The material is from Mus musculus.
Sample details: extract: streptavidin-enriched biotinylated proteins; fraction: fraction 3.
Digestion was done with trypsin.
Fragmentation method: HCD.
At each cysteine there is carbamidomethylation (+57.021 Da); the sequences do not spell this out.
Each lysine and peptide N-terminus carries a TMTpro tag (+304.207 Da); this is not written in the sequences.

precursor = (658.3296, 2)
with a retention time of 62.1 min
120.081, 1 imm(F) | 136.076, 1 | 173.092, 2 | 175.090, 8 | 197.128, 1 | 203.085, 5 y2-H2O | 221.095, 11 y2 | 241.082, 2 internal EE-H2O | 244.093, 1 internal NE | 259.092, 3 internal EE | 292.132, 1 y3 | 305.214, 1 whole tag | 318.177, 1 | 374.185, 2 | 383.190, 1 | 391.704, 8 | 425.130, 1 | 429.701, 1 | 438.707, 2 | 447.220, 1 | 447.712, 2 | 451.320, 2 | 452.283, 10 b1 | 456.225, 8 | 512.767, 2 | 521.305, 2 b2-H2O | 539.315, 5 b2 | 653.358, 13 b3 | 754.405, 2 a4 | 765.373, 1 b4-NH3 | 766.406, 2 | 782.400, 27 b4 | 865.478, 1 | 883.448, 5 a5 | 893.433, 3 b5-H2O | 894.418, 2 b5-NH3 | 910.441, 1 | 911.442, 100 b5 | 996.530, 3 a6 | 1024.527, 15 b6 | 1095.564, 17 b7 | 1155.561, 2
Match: FSNEEIAMA
Confidence: 99%
PTMs: only the fixed ones
Formula: C51[13C]7H91N11[15N]2O19S
Calculated mass: 1314.6450 Da
Explained intensity: 82%
Bond coverage: 7 of 8
Neutral mass: 1314.645 Da